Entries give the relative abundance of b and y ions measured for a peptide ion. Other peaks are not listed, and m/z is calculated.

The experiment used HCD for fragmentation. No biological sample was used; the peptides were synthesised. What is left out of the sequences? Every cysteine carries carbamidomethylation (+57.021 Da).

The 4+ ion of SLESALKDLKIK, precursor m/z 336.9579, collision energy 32
mz: 147.113, int: 100 "y(1)"; mz: 201.123, int: 28 "b(2)"; mz: 251.192, int: 44 "y(4)²⁺"; mz: 260.197, int: 91 "y(2)"; mz: 388.292, int: 70 "y(3)"; mz: 501.376, int: 21 "y(4)"; mz: 508.329, int: 19 "y(9)²⁺"; mz: 616.403, int: 61 "y(5)";
mz: 744.498, int: 38 "y(6)"

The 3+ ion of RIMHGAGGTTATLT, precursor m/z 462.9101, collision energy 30
mz: 120.066, int: 84 "y(1)"; mz: 233.150, int: 33 "y(2)"; mz: 269.650, int: 26 "b(4)²⁺"; mz: 270.192, int: 4 "b(2)"; mz: 298.160, int: 44 "b(5)²⁺"; mz: 333.679, int: 20 "b(6)²⁺"; mz: 362.190, int: 17 "b(7)²⁺"; mz: 390.700, int: 32 "b(8)²⁺";
mz: 401.233, int: 30 "b(3)"; mz: 441.224, int: 73 "b(9)²⁺"; mz: 491.748, int: 100 "b(10)²⁺"; mz: 527.267, int: 56 "b(11)²⁺"; mz: 538.292, int: 35 "b(4)"; mz: 577.790, int: 28 "b(12)²⁺"; mz: 595.313, int: 9 "b(5)"; mz: 666.350, int: 17 "b(6)";
mz: 723.372, int: 7 "b(7)"; mz: 780.393, int: 13 "b(8)"; mz: 881.441, int: 13 "b(9)"; mz: 982.489, int: 5 "b(10)"; mz: 1053.526, int: 9 "b(11)"; mz: 1154.573, int: 3 "b(12)"

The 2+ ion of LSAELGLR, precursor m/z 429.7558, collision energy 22
mz: 175.119, int: 4 "y(1)"; mz: 201.123, int: 69 "b(2)"; mz: 229.658, int: 1 "y(4)²⁺"; mz: 272.160, int: 3 "b(3)"; mz: 288.203, int: 3 "y(2)"; mz: 294.179, int: 1 "y(5)²⁺"; mz: 329.698, int: 9 "y(6)²⁺"; mz: 345.224, int: 37 "y(3)";
mz: 373.214, int: 10 "y(7)²⁺"; mz: 401.203, int: 14 "b(4)"; mz: 458.309, int: 37 "y(4)"; mz: 514.287, int: 4 "b(5)"; mz: 571.309, int: 1 "b(6)"; mz: 587.351, int: 29 "y(5)"; mz: 658.388, int: 100 "y(6)"; mz: 684.393, int: 1 "b(7)";
mz: 745.420, int: 70 "y(7)"

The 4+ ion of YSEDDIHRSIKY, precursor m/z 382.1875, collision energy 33
mz: 182.081, int: 100 "y(1)"; mz: 251.103, int: 9 "b(2)"; mz: 268.489, int: 4 "y(6)³⁺"; mz: 306.184, int: 9 "y(7)³⁺"; mz: 310.176, int: 52 "y(2)"; mz: 333.700, int: 10 "y(5)²⁺"; mz: 402.230, int: 77 "y(6)²⁺"; mz: 423.260, int: 3 "y(3)";
mz: 458.772, int: 37 "y(7)²⁺"; mz: 510.292, int: 5 "y(4)"; mz: 516.285, int: 22 "y(8)²⁺"; mz: 573.799, int: 52 "y(9)²⁺"; mz: 638.320, int: 17 "y(10)²⁺"; mz: 666.393, int: 29 "y(5)"; mz: 803.452, int: 48 "y(6)"; mz: 916.536, int: 6 "y(7)"

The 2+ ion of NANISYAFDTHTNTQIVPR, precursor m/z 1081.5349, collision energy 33
mz: 175.119, int: 31 "y(1)"; mz: 186.087, int: 100 "b(2)"; mz: 272.172, int: 80 "y(2)"; mz: 300.130, int: 68 "b(3)"; mz: 371.240, int: 30 "y(3)"; mz: 827.473, int: 29 "y(7)"; mz: 928.521, int: 36 "y(8)"; mz: 1065.580, int: 27 "y(9)";
mz: 1166.628, int: 26 "y(10)"; mz: 1281.655, int: 38 "y(11)"; mz: 1428.723, int: 37 "y(12)"; mz: 1499.760, int: 33 "y(13)"

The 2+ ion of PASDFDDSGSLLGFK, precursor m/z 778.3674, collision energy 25
mz: 147.113, int: 19 "y(1)"; mz: 169.097, int: 100 "b(2)"; mz: 256.129, int: 45 "b(3)"; mz: 294.181, int: 17 "y(2)"; mz: 351.203, int: 61 "y(3)"; mz: 371.156, int: 74 "b(4)"; mz: 464.287, int: 25 "y(4)"; mz: 518.225, int: 24 "b(5)";
mz: 577.371, int: 9 "y(5)"; mz: 593.293, int: 5 "y(11)²⁺"; mz: 633.251, int: 32 "b(6)"; mz: 664.403, int: 6 "y(6)"; mz: 694.322, int: 7 "y(13)²⁺"; mz: 721.424, int: 21 "y(7)"; mz: 729.841, int: 5 "y(14)²⁺"; mz: 748.278, int: 23 "b(7)";
mz: 808.456, int: 39 "y(8)"; mz: 835.310, int: 4 "b(8)"; mz: 923.483, int: 37 "y(9)"; mz: 1038.510, int: 53 "y(10)"; mz: 1092.448, int: 8 "b(11)"; mz: 1185.579, int: 37 "y(11)"; mz: 1205.532, int: 7 "b(12)"; mz: 1300.606, int: 18 "y(12)";
mz: 1387.638, int: 63 "y(13)"; mz: 1409.622, int: 3 "b(14)"; mz: 1458.675, int: 20 "y(14)"

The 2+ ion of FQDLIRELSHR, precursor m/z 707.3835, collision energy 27
mz: 175.119, int: 49 "y(1)"; mz: 391.161, int: 3 "b(3)"; mz: 399.210, int: 5 "y(3)"; mz: 512.307, int: 100 "y(8)²⁺"; mz: 569.820, int: 12 "y(9)²⁺"; mz: 641.337, int: 6 "y(5)"; mz: 902.473, int: 16 "b(7)"; mz: 1015.557, int: 4 "b(8)";
mz: 1239.648, int: 47 "b(10)"